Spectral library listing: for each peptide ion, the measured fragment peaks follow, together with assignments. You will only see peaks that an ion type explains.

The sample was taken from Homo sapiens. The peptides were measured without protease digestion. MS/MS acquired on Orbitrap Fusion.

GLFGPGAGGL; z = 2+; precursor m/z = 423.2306
[86.10,747] Imm-L/I
[115.05,33] int GG
[120.08,773] Imm-F
[127.09,68] int GP-CO
[132.10,424] y1
[143.12,574] a2
[155.08,155] int GP
[189.12,213] y2
[212.10,99] int GPG
[226.12,74] int PGA
[246.15,149] y3
[283.14,107] int GPGA
[300.17,26] b3-H2O
[317.18,36] y4
[318.18,152] b3
[340.16,77] int PGAGG
[374.20,43] y5
[471.26,323] y6
[528.28,999] y7
[572.32,65] a7
[582.30,90] b7-H2O
[600.32,180] b7
[629.34,33] a8
[639.32,60] b8-H2O
[657.34,151] b8
[675.35,254] y8
[686.36,33] a9
[696.35,122] b9-H2O
[714.36,244] b9
Certainty: 0.99

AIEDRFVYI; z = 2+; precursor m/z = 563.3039
[86.10,386] Imm-L/I
[112.09,14] Imm-R-NH3
[120.08,28] Imm-F
[132.10,147] y1
[136.08,330] Imm-Y
[157.13,317] a2
[185.13,115] b2
[263.14,13] int VY
[295.17,336] y2
[314.17,12] b3
[401.18,41] int EDR
[471.24,14] y7++
[548.25,20] int EDRF
[557.31,23] a5
[585.30,142] b5
[697.40,47] y5
[704.37,114] a6
[732.37,142] b6
[803.44,315] a7
[812.43,126] y6
[831.44,964] b7
[923.45,70] y7-H2O
[941.47,761] y7
[966.50,178] a8
[994.50,808] b8
[1125.60,999] precursor
Certainty: 0.99

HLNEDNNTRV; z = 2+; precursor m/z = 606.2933
[110.07,55] Imm-H
[223.15,36] a2
[251.15,36] b2
[603.32,20] y5
[718.35,11] y6
[847.39,13] y7
[961.43,109] y8
[1074.52,58] y9
[1211.58,999] precursor
Certainty: 0.99